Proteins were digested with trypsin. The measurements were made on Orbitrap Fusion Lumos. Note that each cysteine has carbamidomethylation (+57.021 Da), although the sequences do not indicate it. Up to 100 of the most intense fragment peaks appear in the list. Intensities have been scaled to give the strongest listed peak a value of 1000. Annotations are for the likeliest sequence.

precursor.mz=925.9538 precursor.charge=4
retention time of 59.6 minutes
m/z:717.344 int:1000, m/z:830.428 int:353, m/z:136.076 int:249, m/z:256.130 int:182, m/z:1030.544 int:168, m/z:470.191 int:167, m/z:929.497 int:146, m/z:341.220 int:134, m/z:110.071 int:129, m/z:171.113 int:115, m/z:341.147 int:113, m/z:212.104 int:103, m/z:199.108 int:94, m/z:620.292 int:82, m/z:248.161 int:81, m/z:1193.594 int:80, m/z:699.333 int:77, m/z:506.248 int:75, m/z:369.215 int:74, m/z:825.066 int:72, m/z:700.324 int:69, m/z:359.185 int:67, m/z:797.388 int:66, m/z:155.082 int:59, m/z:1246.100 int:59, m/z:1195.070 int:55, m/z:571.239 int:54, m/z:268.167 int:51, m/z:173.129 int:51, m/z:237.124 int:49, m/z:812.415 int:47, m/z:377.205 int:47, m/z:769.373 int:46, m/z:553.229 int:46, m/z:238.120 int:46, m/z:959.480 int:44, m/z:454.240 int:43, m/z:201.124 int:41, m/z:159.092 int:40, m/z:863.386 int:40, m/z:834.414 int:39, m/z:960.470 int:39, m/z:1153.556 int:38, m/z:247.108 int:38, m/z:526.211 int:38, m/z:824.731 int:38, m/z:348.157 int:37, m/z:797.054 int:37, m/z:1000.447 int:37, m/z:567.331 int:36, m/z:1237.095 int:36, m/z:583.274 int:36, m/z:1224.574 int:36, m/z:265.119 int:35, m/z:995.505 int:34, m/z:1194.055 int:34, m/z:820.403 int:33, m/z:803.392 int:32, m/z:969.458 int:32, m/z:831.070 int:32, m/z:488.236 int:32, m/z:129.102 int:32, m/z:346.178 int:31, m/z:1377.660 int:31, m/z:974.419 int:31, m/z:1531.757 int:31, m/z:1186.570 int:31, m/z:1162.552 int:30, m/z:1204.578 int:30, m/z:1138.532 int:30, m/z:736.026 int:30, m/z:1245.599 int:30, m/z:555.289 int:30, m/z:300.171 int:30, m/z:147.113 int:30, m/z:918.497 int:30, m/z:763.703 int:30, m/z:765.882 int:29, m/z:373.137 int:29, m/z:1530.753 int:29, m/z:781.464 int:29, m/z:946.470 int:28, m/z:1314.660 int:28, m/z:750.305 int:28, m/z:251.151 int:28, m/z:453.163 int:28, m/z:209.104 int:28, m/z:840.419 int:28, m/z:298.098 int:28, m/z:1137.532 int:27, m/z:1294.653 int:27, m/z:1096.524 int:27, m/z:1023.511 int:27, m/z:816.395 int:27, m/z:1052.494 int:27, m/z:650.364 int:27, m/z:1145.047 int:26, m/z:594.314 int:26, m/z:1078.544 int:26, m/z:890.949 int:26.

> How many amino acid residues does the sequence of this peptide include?
A total of 32 residues.

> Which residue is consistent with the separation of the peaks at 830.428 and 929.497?
The distance between the peaks is 99.069, which fits the residue mass of valine (V), 99.068.

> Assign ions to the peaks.
147.11 is y1, 248.16 is y2, 377.21 is y3, 506.25 is y4, 620.29 is y5, 717.34 is y6, 830.43 is y7, 929.50 is y8, 1030.54 is y9, 1294.65 is y11, 1194.06 is y21 2+, 199.11 is b2, 256.13 is b3, 369.22 is b4, 555.29 is b5, 781.46 is b7, 1078.54 is b9, 1530.75 is b13, 765.88 is b13 2+, 834.41 is b14 2+, 890.95 is b15 2+, 959.48 is b16 2+, 1023.51 is b18 2+, 1153.56 is b20 2+, 769.37 is b20 3+, 129.10 is y1-H2O, 488.24 is y4-H2O, 699.33 is y6-H2O, 700.32 is y6-NH3, 812.42 is y7-H2O, 238.12 is b3-H2O, 650.36 is b6-H2O, 1195.07 is b21-H2O 2+, 1245.60 is b22-H2O 2+, 1377.66 is b24-H2O 2+, 171.11 is a2, 341.22 is a4, 155.08 is PG internal, 173.13 is VT-CO internal, 201.12 is VT internal, 209.10 is HA internal, 212.10 is PN internal, 237.12 is TY-CO internal, 247.11 is TY-H2O internal, 251.15 is LH internal, 265.12 is TY internal, 268.17 is PGI internal, 298.10 is HC internal, 300.17 is IW internal, 341.15 is PNE internal, 373.14 is NEE internal, 470.19 is PNEE internal, 567.33 is PGIWL internal, 571.24 is PNEET internal, 110.07 is imm H, 136.08 is imm Y, 159.09 is imm W, 1246.10 is b22-H2O 2+ isotope, 1531.76 is b13 isotope

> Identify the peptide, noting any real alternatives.
TPGIWLLHCHVTDHIHAGMETTYTVLPNEETK [near certain, 99%]

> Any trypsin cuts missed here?
Count: 0.